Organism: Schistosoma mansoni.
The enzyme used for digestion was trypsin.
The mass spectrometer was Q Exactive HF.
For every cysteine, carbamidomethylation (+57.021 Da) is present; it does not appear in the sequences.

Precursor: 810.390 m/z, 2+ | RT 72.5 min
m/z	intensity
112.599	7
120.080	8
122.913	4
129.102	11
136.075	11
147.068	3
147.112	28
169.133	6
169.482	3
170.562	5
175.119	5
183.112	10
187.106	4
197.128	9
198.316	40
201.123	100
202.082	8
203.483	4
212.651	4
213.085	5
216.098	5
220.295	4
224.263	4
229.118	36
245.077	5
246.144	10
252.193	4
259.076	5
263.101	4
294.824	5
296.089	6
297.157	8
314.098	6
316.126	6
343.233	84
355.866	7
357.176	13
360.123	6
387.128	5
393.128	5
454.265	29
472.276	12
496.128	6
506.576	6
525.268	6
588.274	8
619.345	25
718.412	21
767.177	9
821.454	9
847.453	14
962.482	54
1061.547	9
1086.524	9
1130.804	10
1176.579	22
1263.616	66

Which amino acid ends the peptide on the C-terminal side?
K, lysine.

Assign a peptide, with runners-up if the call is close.
DLQSDVDEVFEPVK [high, 99%]

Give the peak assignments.
201.12 a2 | 343.23 y3 | 1263.62 y11 | 962.48 y8 | 229.12 b2 | 454.27 y4-H2O | 147.11 y1 | 619.35 y5 | 1176.58 y10 | 718.41 y6 | 847.45 y7 | 357.18 b3 | 472.28 y4 | 129.10 y1-H2O | 1061.55 y9 | 197.13 int. PV | 120.08 immonium F | 169.13 int. PV-CO | 245.08 int. DE | 216.10 int. QS

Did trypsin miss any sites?
Zero missed sites.

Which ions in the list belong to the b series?
b2 and b3.